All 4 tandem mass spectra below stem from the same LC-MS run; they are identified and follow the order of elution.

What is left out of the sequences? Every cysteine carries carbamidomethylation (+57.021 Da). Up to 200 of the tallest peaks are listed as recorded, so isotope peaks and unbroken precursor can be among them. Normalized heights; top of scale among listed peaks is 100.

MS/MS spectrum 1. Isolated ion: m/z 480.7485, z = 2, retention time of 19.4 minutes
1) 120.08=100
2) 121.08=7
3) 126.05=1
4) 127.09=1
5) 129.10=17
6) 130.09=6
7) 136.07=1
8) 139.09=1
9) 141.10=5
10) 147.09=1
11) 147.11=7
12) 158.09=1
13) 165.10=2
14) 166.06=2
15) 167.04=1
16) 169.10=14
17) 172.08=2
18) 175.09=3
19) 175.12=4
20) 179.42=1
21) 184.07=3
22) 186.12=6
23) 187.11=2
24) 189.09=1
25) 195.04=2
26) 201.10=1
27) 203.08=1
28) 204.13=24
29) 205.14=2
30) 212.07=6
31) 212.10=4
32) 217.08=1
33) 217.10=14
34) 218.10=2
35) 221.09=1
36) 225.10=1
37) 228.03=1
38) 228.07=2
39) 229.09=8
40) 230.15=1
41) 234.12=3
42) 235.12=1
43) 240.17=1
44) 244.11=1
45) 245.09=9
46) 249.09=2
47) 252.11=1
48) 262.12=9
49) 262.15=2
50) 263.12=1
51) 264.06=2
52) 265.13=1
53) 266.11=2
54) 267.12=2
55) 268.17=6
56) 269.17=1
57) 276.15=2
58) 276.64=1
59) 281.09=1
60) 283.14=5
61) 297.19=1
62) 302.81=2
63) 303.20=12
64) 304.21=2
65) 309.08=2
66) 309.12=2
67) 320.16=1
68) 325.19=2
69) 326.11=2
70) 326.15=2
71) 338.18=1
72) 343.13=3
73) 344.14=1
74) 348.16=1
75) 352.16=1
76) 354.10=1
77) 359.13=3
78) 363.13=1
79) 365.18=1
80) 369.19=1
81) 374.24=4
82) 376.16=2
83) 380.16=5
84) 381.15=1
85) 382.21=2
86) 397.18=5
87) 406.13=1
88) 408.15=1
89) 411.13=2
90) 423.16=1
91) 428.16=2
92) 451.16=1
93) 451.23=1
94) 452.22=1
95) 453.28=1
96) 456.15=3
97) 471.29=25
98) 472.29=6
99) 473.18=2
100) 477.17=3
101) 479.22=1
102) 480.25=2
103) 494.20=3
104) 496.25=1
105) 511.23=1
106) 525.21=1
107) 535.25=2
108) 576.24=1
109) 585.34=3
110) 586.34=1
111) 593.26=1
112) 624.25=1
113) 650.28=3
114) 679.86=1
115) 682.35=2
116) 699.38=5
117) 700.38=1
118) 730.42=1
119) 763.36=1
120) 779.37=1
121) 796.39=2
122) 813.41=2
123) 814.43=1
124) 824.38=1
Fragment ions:
- 147.11: y1
- 204.13: y2
- 303.20: y3
- 374.24: y4
- 471.29: y5
- 585.34: y6
- 699.38: y7
- 813.41: y8
- 262.12: b2
- 376.16: b3
- 129.10: y1-H2O
- 130.09: y1-NH3
- 186.12: y2-H2O
- 187.11: y2-NH3
- 682.35: y7-NH3
- 796.39: y8-NH3
- 244.11: b2-H2O
- 245.09: b2-NH3
- 359.13: b3-NH3
- 473.18: b4-NH3
- 234.12: a2
- 141.10: int PA-CO
- 169.10: int PA
- 201.10: int NN-CO
- 212.10: int NP
- 229.09: int NN
- 268.17: int PAV
- 283.14: int NPA
- 325.19: int PAVG
- 326.15: int NNP
- 343.13: int NNN
- 382.21: int NPAV
- 397.18: int NNPA
- 120.08: immonium F
- 121.08: immonium F M+1
- 205.14: y2 M+1
- 263.12: b2 M+1
- 269.17: int PAV M+1
- 304.21: y3 M+1
- 472.29: y5 M+1
- 586.34: y6 M+1
- 700.38: y7 M+1
Matches:
#1 FNNNPAVGK - 99%
Taxon: Proteus mirabilis | Neutral mass: 959.482 Da
Looks chimeric with: ISHNQVIDGSESR [z=3] - y1 175.12, y2 262.15, b3 338.18, y5 535.25, y6 650.28, y7 763.36

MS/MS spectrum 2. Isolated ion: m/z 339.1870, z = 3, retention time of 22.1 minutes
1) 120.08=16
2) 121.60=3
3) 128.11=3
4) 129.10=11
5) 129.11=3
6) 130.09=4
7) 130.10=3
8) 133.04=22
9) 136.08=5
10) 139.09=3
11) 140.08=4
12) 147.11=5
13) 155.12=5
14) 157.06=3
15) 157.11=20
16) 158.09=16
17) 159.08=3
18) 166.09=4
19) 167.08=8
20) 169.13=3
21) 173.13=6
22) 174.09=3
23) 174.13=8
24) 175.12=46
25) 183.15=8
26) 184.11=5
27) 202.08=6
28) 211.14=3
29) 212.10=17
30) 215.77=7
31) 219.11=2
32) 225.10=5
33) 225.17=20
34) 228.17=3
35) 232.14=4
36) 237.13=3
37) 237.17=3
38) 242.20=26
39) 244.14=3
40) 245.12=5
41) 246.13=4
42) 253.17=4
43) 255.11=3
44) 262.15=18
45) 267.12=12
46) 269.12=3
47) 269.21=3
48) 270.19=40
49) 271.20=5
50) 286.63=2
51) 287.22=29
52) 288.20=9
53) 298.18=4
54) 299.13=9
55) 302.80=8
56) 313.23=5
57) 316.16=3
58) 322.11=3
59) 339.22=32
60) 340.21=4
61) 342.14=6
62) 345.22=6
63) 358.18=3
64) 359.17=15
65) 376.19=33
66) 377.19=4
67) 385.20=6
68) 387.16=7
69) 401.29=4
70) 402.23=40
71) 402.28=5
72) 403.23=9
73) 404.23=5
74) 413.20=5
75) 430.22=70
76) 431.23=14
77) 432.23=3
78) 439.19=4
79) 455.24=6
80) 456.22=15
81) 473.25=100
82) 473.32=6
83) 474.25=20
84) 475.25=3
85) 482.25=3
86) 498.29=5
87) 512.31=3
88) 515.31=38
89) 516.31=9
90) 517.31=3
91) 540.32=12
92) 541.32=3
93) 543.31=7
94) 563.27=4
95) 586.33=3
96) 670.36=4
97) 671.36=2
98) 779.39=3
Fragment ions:
- 175.12: y1
- 262.15: y2
- 376.19: y3
- 473.25: y4
- 237.13: y4 2+
- 586.33: y5
- 270.19: b2
- 430.22: b3
- 543.31: b4
- 157.11: y1-H2O
- 158.09: y1-NH3
- 244.14: y2-H2O
- 245.12: y2-NH3
- 358.18: y3-H2O
- 359.17: y3-NH3
- 455.24: y4-H2O
- 456.22: y4-NH3
- 253.17: b2-NH3
- 413.20: b3-NH3
- 129.11: a1
- 242.20: a2
- 402.23: a3
- 515.31: a4
- 174.09: int NS-CO
- 183.15: int LP-CO
- 184.11: int PN-CO
- 202.08: int NS
- 211.14: int LP
- 212.10: int PN
- 299.13: int PNS
- 133.04: immonium C(cam)
- 271.20: b2 M+1
- 403.23: a3 M+1
- 431.23: b3 M+1
- 432.23: b3 M+2
- 474.25: y4 M+1
- 475.25: y4 M+2
- 516.31: a4 M+1
Matches:
#1 RICLPNSR - 99%
Taxon: Proteus mirabilis | Neutral mass: 1014.539 Da

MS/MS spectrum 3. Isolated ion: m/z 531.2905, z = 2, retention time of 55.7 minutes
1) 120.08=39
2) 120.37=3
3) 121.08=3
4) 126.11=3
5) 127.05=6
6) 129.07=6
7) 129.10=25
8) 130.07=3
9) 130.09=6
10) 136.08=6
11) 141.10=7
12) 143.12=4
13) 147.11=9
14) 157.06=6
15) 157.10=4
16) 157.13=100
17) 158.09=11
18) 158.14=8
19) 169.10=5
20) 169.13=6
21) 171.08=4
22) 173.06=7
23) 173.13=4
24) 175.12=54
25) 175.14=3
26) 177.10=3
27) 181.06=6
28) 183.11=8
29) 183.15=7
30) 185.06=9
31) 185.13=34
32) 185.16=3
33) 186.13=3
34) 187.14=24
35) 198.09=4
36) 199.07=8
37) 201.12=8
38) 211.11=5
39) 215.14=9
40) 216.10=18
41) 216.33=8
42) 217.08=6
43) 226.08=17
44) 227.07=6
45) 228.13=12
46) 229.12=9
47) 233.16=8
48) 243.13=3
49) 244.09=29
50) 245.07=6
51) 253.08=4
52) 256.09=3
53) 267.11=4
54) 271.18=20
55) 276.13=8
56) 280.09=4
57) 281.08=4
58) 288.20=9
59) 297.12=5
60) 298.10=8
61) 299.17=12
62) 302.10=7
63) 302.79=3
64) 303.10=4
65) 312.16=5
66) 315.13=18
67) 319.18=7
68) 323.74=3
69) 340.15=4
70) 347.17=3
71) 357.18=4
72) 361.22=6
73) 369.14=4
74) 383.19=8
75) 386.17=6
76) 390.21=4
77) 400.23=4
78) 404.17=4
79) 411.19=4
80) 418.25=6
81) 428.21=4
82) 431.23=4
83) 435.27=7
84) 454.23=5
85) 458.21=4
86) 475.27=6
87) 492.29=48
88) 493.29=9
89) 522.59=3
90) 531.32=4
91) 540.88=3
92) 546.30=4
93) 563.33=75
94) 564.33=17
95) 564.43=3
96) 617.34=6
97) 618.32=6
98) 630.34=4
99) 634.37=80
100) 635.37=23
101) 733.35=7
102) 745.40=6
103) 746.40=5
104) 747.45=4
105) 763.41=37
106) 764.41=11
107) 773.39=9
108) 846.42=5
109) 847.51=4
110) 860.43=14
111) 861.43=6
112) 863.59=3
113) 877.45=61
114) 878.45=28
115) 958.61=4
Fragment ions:
- 175.12: y1
- 288.20: y2
- 435.27: y3
- 492.29: y4
- 563.33: y5
- 634.37: y6
- 763.41: y7
- 877.45: y8
- 185.13: b2
- 299.17: b3
- 428.21: b4
- 158.09: y1-NH3
- 418.25: y3-NH3
- 475.27: y4-NH3
- 546.30: y5-NH3
- 617.34: y6-NH3
- 745.40: y7-H2O
- 860.43: y8-NH3
- 411.19: b4-NH3
- 157.13: a2
- 271.18: a3
- 129.07: int AG
- 216.10: int NE-CO
- 226.08: int NE-H2O
- 228.13: int LN
- 244.09: int NE
- 276.13: int AGF
- 297.12: int NEA-H2O
- 315.13: int NEA
- 347.17: int AAGF
- 357.18: int LNE
- 386.17: int NEAA
- 120.08: immonium F
- 121.08: immonium F M+1
- 158.14: a2 M+1
- 186.13: b2 M+1
- 493.29: y4 M+1
- 564.33: y5 M+1
- 635.37: y6 M+1
- 746.40: y7-H2O M+1
- 764.41: y7 M+1
- 861.43: y8-NH3 M+1
- 878.45: y8 M+1
Matches:
#1 ALNEAAGFIR - 99%
Taxon: Proteus mirabilis | Neutral mass: 1060.566 Da

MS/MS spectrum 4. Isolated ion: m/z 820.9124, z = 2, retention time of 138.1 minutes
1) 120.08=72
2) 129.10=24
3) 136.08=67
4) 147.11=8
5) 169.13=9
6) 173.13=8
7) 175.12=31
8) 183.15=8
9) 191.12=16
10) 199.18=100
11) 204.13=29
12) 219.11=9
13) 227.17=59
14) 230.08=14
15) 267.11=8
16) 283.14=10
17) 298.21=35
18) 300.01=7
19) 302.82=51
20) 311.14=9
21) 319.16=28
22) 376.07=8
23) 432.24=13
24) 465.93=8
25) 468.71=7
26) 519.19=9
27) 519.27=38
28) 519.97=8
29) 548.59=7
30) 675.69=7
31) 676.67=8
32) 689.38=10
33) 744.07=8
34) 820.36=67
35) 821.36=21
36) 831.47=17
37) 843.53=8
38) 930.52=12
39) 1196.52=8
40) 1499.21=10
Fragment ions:
- 147.11: y1
- 204.13: y2
- 319.16: y3
- 432.24: y4
- 519.27: y5
- 689.38: y7
- 1196.52: y11
- 227.17: b2
- 298.21: b3
- 129.10: y1-H2O
- 199.18: a2
- 191.12: int AF-CO
- 219.11: int AF
- 230.08: int DN
- 283.14: int FY-CO
- 311.14: int FY
- 120.08: immonium F
- 136.08: immonium Y
Matches:
#1 LIAFYDDNGISIDGK - 99%
Taxon: Proteus mirabilis | Neutral mass: 1639.810 Da

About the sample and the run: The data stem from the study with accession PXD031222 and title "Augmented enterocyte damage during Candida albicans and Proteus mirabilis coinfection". Species listed for the study: Candida albicans and Proteus mirabilis HI4320. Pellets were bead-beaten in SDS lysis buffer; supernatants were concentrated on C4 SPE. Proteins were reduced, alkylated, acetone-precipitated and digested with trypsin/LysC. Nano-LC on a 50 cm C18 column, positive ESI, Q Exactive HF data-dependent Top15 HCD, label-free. Sample conditions: strain: HI4320; medium: KBM cell culture medium; treatment: none (unconditioned medium); time: 5 h. The digestion used trypsin. Recorded on Q Exactive HF.